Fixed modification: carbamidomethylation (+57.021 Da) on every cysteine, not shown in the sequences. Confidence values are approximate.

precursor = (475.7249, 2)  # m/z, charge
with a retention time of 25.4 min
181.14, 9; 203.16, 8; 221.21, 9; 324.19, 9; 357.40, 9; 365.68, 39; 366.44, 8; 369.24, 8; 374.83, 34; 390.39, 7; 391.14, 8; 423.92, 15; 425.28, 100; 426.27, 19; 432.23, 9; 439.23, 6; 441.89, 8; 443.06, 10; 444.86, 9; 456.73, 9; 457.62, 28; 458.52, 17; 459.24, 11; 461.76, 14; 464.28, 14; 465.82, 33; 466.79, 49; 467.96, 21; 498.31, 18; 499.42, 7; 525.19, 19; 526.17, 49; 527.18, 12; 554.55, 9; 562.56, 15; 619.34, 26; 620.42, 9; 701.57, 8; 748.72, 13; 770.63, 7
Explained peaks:
181.14  y1 +R[Label:13C(6)]
425.28  y3 +PF
619.34  y5 +GH
374.83  y6²⁺ +E
432.23  y7²⁺ +D
203.16  b2 +SD
526.17  b5 +EGH
365.68  y6-H2O²⁺
466.79  precursor-H2O²⁺
426.27  y3 isotope
527.18  b5 isotope
620.42  y5 isotope
Proposed sequence: SDEGHPFR[Label:13C(6)] (0.99)
Mass error: +0.3 ppm | Matched intensity: 51% | Bond coverage: 5 of 7 | Protein: Reticulon-4 (RTN4, Q9NQC3) | Stretches of unproven order: G4-H5, P6-F7

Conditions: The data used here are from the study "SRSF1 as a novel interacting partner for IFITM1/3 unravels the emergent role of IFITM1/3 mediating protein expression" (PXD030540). The sample is from Homo sapiens. Conditions of this sample: strain: SiHa; material: cell lysate streptavidin pull-down eluate; time: 24 h after transfection; extract: streptavidin affinity purification; silac mix: SBP-IFITM1 pull-down vs SBP-empty vector pull-down. Peptides were generated by digestion with trypsin. Mass spectrometer LTQ Orbitrap Elite, fragmentation CID. Low-resolution MS/MS; allow 0.5 m/z on fragment masses.